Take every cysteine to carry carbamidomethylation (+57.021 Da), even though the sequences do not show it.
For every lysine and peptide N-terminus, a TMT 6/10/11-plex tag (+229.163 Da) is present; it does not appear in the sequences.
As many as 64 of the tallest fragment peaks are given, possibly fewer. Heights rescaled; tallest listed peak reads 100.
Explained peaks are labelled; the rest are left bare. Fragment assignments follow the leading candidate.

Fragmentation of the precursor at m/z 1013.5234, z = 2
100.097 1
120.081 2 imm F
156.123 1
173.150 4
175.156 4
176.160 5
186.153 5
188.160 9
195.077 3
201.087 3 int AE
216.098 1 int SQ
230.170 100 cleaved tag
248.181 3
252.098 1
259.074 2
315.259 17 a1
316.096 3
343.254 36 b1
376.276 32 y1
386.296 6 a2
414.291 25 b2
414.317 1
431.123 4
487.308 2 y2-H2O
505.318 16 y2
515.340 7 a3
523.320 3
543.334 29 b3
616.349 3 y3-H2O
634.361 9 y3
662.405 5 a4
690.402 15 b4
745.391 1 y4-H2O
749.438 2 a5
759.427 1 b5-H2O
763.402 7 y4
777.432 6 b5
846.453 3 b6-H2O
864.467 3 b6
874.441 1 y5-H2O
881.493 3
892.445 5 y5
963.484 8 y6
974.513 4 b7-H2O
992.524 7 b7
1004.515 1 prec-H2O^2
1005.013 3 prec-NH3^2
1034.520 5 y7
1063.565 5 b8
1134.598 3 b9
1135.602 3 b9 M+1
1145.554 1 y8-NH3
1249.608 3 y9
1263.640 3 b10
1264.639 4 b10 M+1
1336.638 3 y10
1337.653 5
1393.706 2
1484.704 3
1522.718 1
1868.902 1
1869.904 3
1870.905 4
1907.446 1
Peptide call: LAEFSSQAAEEEEK (0.99)
Mods: only the fixed ones; Formula: C82[13C]8H142N18[15N]2O32; Monoisotopic mass: 2025.0308 Da; Precursor error: +0.7 ppm; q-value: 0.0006; Neutral mass: 2025.032 Da

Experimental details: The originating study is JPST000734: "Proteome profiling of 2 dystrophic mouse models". This sample is of Mus musculus origin. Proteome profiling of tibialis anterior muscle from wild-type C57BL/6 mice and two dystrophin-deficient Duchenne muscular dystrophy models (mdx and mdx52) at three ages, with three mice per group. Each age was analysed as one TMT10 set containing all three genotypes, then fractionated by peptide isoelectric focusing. The digesting enzyme was trypsin. Setup: Q Exactive, HCD.